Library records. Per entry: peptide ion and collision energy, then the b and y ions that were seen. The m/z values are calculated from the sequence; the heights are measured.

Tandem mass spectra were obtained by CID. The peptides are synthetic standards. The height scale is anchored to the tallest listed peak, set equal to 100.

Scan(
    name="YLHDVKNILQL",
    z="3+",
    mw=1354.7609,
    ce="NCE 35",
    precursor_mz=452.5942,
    msms=[
    (132.102,5,"y1"),
    (260.160,5,"y2"),
    (265.124,1,"b4++"),
    (277.155,1,"b2"),
    (364.737,1,"y6++"),
    (373.245,2,"y3"),
    (378.706,2,"b6++"),
    (414.214,3,"b3"),
    (414.271,3,"y7++"),
    (435.727,1,"b7++"),
    (486.329,1,"y4"),
    (492.269,11,"b8++"),
    (529.241,2,"b4"),
    (540.314,2,"y9++"),
    (548.811,45,"b9++"),
    (612.840,100,"b10++"),
    (628.309,4,"b5"),
    (728.466,1,"y6"),
    (756.404,1,"b6"),
    (870.447,1,"b7"),
    (942.562,1,"y8"),
    (983.531,1,"b8"),
    (1096.615,1,"b9")
]
)

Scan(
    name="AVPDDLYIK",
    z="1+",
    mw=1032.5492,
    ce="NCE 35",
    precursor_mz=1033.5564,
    msms=[
    (383.193,1,"b4"),
    (423.260,9,"y3"),
    (498.219,1,"b5"),
    (536.344,16,"y4"),
    (611.304,6,"b6"),
    (651.371,21,"y5"),
    (766.398,1,"y6"),
    (774.367,19,"b7"),
    (863.451,100,"y7"),
    (887.451,15,"b8"),
    (962.519,1,"y8")
]
)

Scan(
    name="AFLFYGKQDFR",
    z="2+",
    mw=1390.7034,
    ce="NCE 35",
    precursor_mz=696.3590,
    msms=[
    (219.113,5,"b2"),
    (322.187,81,"y2"),
    (332.197,8,"b3"),
    (375.698,1,"y6++"),
    (437.214,2,"y3"),
    (457.230,2,"y7++"),
    (478.255,1,"b8++"),
    (479.265,3,"b4"),
    (530.764,14,"y8++"),
    (565.273,9,"y4"),
    (587.306,19,"y9++"),
    (609.303,1,"b10++"),
    (642.329,4,"b5"),
    (660.840,4,"y10++"),
    (699.350,1,"b6"),
    (750.389,29,"y6"),
    (827.445,2,"b7"),
    (913.453,32,"y7"),
    (955.504,3,"b8"),
    (1060.521,17,"y8"),
    (1070.531,100,"b9"),
    (1173.605,4,"y9"),
    (1217.599,1,"b10")
]
)

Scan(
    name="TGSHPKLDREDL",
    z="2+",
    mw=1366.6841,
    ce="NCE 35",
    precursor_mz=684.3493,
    msms=[
    (246.108,1,"b3"),
    (247.129,1,"y2"),
    (304.661,1,"b6++"),
    (361.203,1,"b7++"),
    (376.171,1,"y3"),
    (383.167,20,"b4"),
    (480.220,2,"b5"),
    (493.269,5,"y8++"),
    (496.767,5,"b9++"),
    (532.273,16,"y4"),
    (561.289,17,"b10++"),
    (561.799,17,"y9++"),
    (605.315,7,"y10++"),
    (608.315,4,"b6"),
    (618.802,68,"b11++"),
    (633.826,5,"y11++"),
    (647.299,9,"y5"),
    (721.399,1,"b7"),
    (760.384,11,"y6"),
    (836.426,13,"b8"),
    (888.479,7,"y7"),
    (985.531,100,"y8"),
    (992.527,1,"b9"),
    (1121.570,1,"b10"),
    (1122.590,1,"y9"),
    (1209.622,1,"y10"),
    (1236.597,1,"b11"),
    (1266.644,1,"y11")
]
)

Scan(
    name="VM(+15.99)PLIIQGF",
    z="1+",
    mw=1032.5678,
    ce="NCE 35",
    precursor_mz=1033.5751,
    msms=[
    (344.164,1,"b3"),
    (351.166,1,"y3"),
    (457.248,8,"b4"),
    (464.250,3,"y4"),
    (570.332,39,"b5"),
    (577.334,4,"y5"),
    (683.416,40,"b6"),
    (690.419,1,"y6"),
    (787.471,100,"y7"),
    (811.475,42,"b7"),
    (868.496,27,"b8"),
    (934.507,1,"y8")
]
)

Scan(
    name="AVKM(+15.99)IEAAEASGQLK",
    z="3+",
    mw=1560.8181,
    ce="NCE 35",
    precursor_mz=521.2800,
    msms=[
    (147.113,1,"y1"),
    (150.108,1,"b3++"),
    (171.113,2,"b2"),
    (223.142,1,"y4++"),
    (260.197,5,"y2"),
    (266.658,2,"y5++"),
    (280.167,1,"b5++"),
    (299.208,1,"b3"),
    (302.177,3,"y6++"),
    (344.689,7,"b6++"),
    (366.698,9,"y7++"),
    (380.207,11,"b7++"),
    (388.255,3,"y3"),
    (402.217,20,"y8++"),
    (415.726,1,"b8++"),
    (437.735,9,"y9++"),
    (445.277,61,"y4"),
    (446.243,13,"b4"),
    (480.247,100,"b9++"),
    (502.256,19,"y10++"),
    (515.766,1,"b10++"),
    (532.309,73,"y5"),
    (558.798,1,"y11++"),
    (559.282,55,"b11++"),
    (559.327,55,"b5"),
    (587.792,3,"b12++"),
    (603.346,71,"y6"),
    (632.316,2,"y12++"),
    (651.822,7,"b13++"),
    (688.370,20,"b6"),
    (696.364,23,"y13++"),
    (708.364,31,"b14++"),
    (732.389,43,"y7"),
    (745.898,1,"y14++"),
    (759.407,18,"b7"),
    (803.426,8,"y8"),
    (830.444,16,"b8"),
    (874.463,6,"y9"),
    (959.487,3,"b9"),
    (1003.505,1,"y10"),
    (1030.524,1,"b10"),
    (1117.556,1,"b11"),
    (1174.577,1,"b12"),
    (1263.625,1,"y12")
]
)